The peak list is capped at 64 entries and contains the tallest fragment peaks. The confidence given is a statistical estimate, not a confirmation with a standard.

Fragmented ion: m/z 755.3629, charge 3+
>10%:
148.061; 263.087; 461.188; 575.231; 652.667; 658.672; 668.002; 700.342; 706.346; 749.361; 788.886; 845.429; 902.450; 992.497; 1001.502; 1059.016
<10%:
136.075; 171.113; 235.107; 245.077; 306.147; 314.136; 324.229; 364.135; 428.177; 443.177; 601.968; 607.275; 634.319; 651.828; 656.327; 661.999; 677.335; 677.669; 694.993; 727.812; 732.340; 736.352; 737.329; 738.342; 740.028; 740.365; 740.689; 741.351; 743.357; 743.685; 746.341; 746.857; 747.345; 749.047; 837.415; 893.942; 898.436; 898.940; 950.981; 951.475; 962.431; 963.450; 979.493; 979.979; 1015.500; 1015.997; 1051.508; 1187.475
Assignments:
148.061,y1+
263.087,y2+
364.135,y3+
461.188,y4+
575.231,y5+
651.828,y11++
898.436,y15++
979.979,y16++
1015.500,y17++
235.107,b2+
306.147,b3+
962.431,b8+
607.275,b10++
732.340,b12++
788.886,b13++
845.429,b14++
902.450,b15++
950.981,b16++
1001.502,b17++
1059.016,b18++
245.077,y2-H2O+
443.177,y4-H2O+
700.342,y12-H2O++
893.942,b15-NH3++
992.497,b17-H2O++
749.361,prec-H2O+++
314.136,int. PTD
428.177,int. NPTD
136.075,immonium Y
898.940,y15++ isotope
951.475,b16++ isotope
1015.997,y17++ isotope
Best hit: YAAYHQIDNHIHLINPTDE
Conf.: 99%
Other contenders: none
Modifications: none
Chemical formula: C101H146N28O32
Calculated monoisotopic mass: 2263.0658 Da
Precursor mass error: +0.5 ppm
Backbone bonds with an ion: 12 of 18
Neutral mass: 2263.067 Da
Order not fixed by the main ion series: Y1-A2, H5-D8, N9-H10, I11-H12

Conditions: The sample: run type: standard. Peptides were fragmented with HCD. No biological sample was used; the peptides were synthesised.